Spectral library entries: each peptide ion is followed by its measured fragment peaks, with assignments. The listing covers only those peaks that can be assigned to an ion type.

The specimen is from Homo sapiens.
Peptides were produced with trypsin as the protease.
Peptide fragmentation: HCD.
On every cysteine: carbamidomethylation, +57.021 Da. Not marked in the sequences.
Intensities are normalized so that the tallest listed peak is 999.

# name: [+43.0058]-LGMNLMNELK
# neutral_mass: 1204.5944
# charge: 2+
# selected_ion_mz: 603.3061
       MZ    Height Annotation
  104.053       478     imm M
  129.102       999        a1
  130.086       146     y1-17
  147.113       251        y1
  157.097       507        b1
  161.074        57 int GM-28
  189.069        63    int GM
  200.139       101 int NL-28
  214.119       513        b2
  217.136        33 int LM-28
  228.134        94    int NL
  244.093        91    int NE
  245.132        54    int LM
  246.091       128    int MN
  260.197       171        y2
  303.112       120   int GMN
  345.158        55        b3
  357.175        52   int NEL
  359.174        67   int MNL
  371.229        63     y3-18
  375.133       108   int MNE
  389.242        56        y3
  416.197       110  int GMNL
  459.200        45        b4
  486.253        63     y4-17
  488.216        45  int LMNE
  503.283       268        y4
  572.285        69        b5
  634.323       486        y5
  747.407       277        y6
  844.425       147     y7-17
  861.450       575        y7
  992.491        89        y8
 1032.483       108     y9-17
 1049.513       608        y9
Confidence in the match: 99%

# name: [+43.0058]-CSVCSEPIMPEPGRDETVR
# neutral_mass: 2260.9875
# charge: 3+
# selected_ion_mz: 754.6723
       MZ    Height Annotation
  102.055        44     imm E
  133.043       247 imm C(cam)
  173.129       105 int TV-28
  175.119       196        y1
  176.049       191        a1
  183.149        46 int PI-28
  201.123        82    int TV
  204.044       240        b1
  211.144        71    int PI
  248.070        47    int CS
  273.065       309     b2-18
  291.076       117        b2
  329.128        65 int SVC-18
  347.139        52   int SVC
  359.102        44 int CSE-18
  372.134       183     b3-18
  375.236        53        y3
  377.113        42   int CSE
  390.144        83        b3
  465.244       167      y8^2
  504.279       120        y4
  578.292       227     y10^2
  619.304        43        y5
  643.813       129     y11^2
  700.359        39     y12^2
  740.372        36  y13-17^2
  748.880       999     y13^2
  804.394        54  y14-18^2
  813.404       132     y14^2
  856.918       440     y15^2
  927.927        42  y16-18^2
  928.426        84  y16-17^2
  929.488        79        y8
  936.934       730     y16^2
  986.469       135     y17^2
 1029.985       370     y18^2
 1138.548        61    y10-17
Confidence in the match: 99%

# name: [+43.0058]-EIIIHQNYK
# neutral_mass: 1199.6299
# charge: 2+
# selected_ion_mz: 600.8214
       MZ    Height Annotation
   84.045        45  imm E-18
   84.081       238  imm K-17
   86.097       742   imm L/I
  101.071        15     imm Q
  102.055       198     imm E
  110.072       254     imm H
  129.102       327     y1-18
  130.086       119     y1-17
  136.076       263     imm Y
  145.061       192        a1
  147.113       197        y1
  173.056       999        b1
  199.180       145 int II-28
  227.175        65    int II
  243.109        41    int QN
  251.150       110    int IH
  258.145        95        a2
  266.124       150    int HQ
  286.139       506        b2
  310.175        80        y2
  345.171       143      y5^2
  364.234        54   int IIH
  371.229        26        a3
  379.208        82   int IHQ
  380.168        55   int HQN
  399.224       141        b3
  401.713        60      y6^2
  406.172        29   int QNY
  407.195        40     y3-17
  424.218       119        y3
  458.259        29      y7^2
  492.292        14  int IIHQ
  493.252        41  int IHQN
  514.799        25      y8^2
  534.271        70     y4-18
  535.251       155     y4-17
  552.277       144        y4
  672.310        40     y5-17
  689.336       339        y5
  785.388        14     y6-17
  802.421       195        y6
  898.479        14     y7-17
  915.502        98        y7
 1028.588        13        y8
Confidence in the match: 99%

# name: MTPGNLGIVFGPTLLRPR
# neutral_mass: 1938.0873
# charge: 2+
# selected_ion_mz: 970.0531
       MZ    Height Annotation
  155.081        42    int PG
  175.119        72        y1
  205.101        76        a2
  233.096        51        b2
  269.124       345   int PGN
  272.172       173        y2
  370.172        20  int TPGN
  382.208       160  int PGNL
  428.272        21        y3
  439.230       156 int PGNLG
  501.213        19        b5
  528.819        28      y9^2
  541.356        23        y4
  552.313       134 int PGNLGI
  578.352        39     y10^2
  596.286        46     b6-18
  614.295        36        b6
  653.308        20     b7-18
  654.292        34     b7-17
  654.441        26        y5
  663.404        47     y12^2
  671.318        22        b7
  719.948        30     y13^2
  766.390        19     b8-18
  767.380        25     b8-17
  776.974        48     y14^2
  835.517        66     y7-17
  845.005        18  y16-18^2
  845.495       114  y16-17^2
  852.541        64        y7
  854.007       999     y16^2
  892.536       172     y8-17
  896.020        34  y17-17^2
  904.531       102     y17^2
  909.565       162        y8
  961.047       129 prec-18^2
  961.545       224 prec-17^2
 1039.605       199     y9-17
 1056.632       181        y9
 1138.674       204    y10-17
 1155.699       144       y10
 1251.757        50    y11-17
 1268.785        55       y11
 1308.779       135    y12-17
 1325.805       157       y12
 1421.869        41    y13-17
 1438.889        20       y13
 1609.958        22       y15
 1667.935        34       b16
 1668.945        43  b16 iso1
 1689.980        63    y16-17
 1707.003        47       y16
Confidence in the match: 99%